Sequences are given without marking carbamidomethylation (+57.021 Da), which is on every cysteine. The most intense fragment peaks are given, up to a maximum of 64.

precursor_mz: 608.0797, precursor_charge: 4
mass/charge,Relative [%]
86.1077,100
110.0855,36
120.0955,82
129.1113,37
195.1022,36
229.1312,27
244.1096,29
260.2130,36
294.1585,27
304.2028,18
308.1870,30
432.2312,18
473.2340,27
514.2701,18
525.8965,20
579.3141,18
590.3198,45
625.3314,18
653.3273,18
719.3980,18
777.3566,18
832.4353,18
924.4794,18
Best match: GHLAEVLGFVENIFALETNDLK
Assignment confidence: 0.60
Lower-ranked matches: something else, 0.40
Observed mass: 2428.290 Da
Assignments:
m/z 590.3198: y5
m/z 625.3314: b12-NH3++
m/z 832.4353: y7
m/z 924.4794: b9

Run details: Conditions of this sample: organism: Helicobacter pylori. For digestion, trypsin was used.